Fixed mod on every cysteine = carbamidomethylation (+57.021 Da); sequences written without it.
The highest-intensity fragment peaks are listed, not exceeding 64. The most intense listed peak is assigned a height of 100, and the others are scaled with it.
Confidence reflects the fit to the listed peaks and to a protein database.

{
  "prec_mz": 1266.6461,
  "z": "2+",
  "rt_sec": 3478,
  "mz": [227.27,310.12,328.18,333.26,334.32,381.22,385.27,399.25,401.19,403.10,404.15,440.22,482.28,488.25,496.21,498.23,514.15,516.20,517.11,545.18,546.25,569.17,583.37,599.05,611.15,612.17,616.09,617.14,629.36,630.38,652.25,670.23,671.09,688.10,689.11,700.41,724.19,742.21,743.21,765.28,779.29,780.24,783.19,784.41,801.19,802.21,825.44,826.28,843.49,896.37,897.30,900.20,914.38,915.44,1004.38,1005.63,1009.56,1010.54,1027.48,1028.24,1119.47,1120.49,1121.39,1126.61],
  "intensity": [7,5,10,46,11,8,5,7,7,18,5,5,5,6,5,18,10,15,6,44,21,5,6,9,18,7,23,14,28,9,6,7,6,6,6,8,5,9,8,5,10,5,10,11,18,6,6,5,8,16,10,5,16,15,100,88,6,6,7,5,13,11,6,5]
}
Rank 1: LITADDITAIVSVTDPQYAPDGTR (confident, 99%)
Modifications: none
Mass error: +0.8 ppm
Intensity explained: 54%
Backbone bonds with an ion: 15 of 23
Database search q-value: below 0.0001
Source protein: Uncharacterized peptidase YuxL (yuxL, P39839)
Precursor neutral mass: 2531.278 Da
Residues whose order the peaks leave open: L1-T3, S12-T14, P16-Q17, P20-D21, G22-R24
Assignments: 310.12 -> b3-18 | 328.18 -> b3 | 333.26 -> y3 | 381.22 -> b4-18 | 399.25 -> b4 | 496.21 -> b5-18 | 514.15 -> b5 | 545.18 -> y5 | 546.25 -> y5 M+1 | 611.15 -> b6-18 | 616.09 -> y6 | 629.36 -> b6 | 630.38 -> b6 M+1 | 742.21 -> b7 | 779.29 -> y7 | 780.24 -> y7 M+1 | 825.44 -> b8-18 | 843.49 -> b8 | 896.37 -> b9-18 | 897.30 -> b9-18 M+1 | 914.38 -> b9 | 1004.38 -> y9 | 1009.56 -> b10-18 | 1027.48 -> b10 | 1119.47 -> y10 | 1120.49 -> y10 M+1 | 1126.61 -> b11

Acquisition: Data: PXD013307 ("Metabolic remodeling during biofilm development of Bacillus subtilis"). Species: Bacillus subtilis subsp. subtilis NCIB 3610 = ATCC 6051 = DSM 10. Experimental condition: strain: NCIB 3610; material: pellicle biofilm cells; time: 28 h. Protein digestion was performed with trypsin. Fragmentation mode: HCD. MS2 resolution: low (0.5 m/z tolerance).